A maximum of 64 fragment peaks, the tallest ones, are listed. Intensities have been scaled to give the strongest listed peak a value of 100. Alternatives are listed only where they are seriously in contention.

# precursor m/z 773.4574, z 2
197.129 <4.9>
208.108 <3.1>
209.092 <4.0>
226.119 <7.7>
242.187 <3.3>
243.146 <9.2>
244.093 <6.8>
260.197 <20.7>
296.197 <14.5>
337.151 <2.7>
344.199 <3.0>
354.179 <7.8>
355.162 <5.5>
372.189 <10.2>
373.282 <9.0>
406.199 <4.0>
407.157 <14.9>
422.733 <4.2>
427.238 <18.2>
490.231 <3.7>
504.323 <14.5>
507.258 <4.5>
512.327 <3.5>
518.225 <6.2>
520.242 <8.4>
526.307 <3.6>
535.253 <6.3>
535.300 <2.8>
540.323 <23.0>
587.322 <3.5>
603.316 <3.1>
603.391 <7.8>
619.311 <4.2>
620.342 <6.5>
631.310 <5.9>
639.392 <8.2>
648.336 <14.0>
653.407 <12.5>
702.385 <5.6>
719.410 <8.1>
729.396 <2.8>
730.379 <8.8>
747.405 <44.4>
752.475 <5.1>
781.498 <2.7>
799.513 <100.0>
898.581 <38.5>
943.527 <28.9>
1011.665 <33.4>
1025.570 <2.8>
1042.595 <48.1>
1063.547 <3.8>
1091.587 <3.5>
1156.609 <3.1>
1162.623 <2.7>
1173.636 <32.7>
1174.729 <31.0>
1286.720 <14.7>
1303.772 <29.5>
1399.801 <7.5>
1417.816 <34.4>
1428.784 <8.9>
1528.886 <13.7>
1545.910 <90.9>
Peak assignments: {"260.197": "y2+", "373.282": "y3+", "504.323": "y4+", "603.391": "y5+", "799.513": "y7+", "898.581": "y8+", "1011.665": "y9+", "1174.729": "y10+", "1303.772": "y11+", "1417.816": "y12+", "243.146": "b2+", "372.189": "b3+", "535.253": "b4+", "648.336": "b5+", "747.405": "b6+", "422.733": "b7++", "943.527": "b8+", "1042.595": "b9+", "1173.636": "b10+", "587.322": "b10++", "1286.720": "b11+", "1399.801": "b12+", "242.187": "y2-H2O+", "226.119": "b2-NH3+", "354.179": "b3-H2O+", "355.162": "b3-NH3+", "518.225": "b4-NH3+", "631.310": "b5-NH3+", "729.396": "b6-H2O+", "730.379": "b6-NH3+", "1025.570": "b9-NH3+", "1156.609": "b10-NH3+", "507.258": "a4+", "620.342": "a5+", "719.410": "a6+", "1545.910": "prec+", "197.129": "int VP", "244.093": "int NE", "296.197": "int VPV", "344.199": "int VMI", "406.199": "int EYL", "407.157": "int NEY", "427.238": "int PVVM", "520.242": "int NEYL", "540.323": "int PVVMI", "653.407": "int PVVMIL"}
ID: KNEYLVPVVMILK
Reliability: high, 99%
Formula: C73H124N16O18S
Calculated mass: 1544.9000 Da
Mass error: +0.1 ppm
Matched intensity: 91%
Protein: DNA-directed RNA polymerase I subunit RPA135 (RPA135, P22138)
Protein positions: 266-278
Neutral mass: 1544.900 Da
Stretches of unproven order: none

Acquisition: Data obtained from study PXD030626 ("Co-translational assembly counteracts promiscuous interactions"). Derived from Saccharomyces cerevisiae. The sample: material: affinity pull-down eluate. For digestion, trypsin was used. Mass spectrometer used: Orbitrap Fusion Lumos. Peaks come from MaxQuant's processed lists, in which most multiply charged fragments are given as 1+.